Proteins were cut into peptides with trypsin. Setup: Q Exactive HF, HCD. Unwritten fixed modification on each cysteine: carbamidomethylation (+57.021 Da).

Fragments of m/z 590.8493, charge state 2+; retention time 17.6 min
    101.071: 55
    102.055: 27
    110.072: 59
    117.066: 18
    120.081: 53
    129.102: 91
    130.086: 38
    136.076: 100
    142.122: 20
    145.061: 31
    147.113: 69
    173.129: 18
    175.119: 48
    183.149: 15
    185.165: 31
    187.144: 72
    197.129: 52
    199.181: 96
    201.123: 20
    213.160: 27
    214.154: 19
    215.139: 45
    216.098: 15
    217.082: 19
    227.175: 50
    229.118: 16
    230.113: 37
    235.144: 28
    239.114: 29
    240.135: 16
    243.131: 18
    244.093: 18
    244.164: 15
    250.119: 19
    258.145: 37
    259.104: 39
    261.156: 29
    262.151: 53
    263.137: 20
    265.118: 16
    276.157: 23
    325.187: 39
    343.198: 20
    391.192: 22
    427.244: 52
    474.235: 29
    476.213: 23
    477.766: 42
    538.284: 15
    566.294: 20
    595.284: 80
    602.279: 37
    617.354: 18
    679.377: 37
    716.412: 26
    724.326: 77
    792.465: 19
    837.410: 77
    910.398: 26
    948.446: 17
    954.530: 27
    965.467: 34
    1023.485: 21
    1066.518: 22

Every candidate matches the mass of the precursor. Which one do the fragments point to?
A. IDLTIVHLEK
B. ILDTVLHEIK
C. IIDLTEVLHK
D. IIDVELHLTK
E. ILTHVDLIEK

E fits best. b and y ions with a match: 4 for A, 5 for B, 4 for C, 4 for D and 10 for E.

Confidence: 99%
Labelled peaks: a(2) = 199.181; y(1)-H2O = 129.102; y(1) = 147.113; imm. H = 110.072; y(7)++ = 427.244; b(2) = 227.175; y(8)++ = 477.766; y(1)-NH3 = 130.086; b(6) = 679.377; y(2)-H2O = 258.145; imm. E = 102.055; y(8) = 954.530; y(6) = 716.412; y(2) = 276.157; b(7) = 792.465; y(5) = 617.354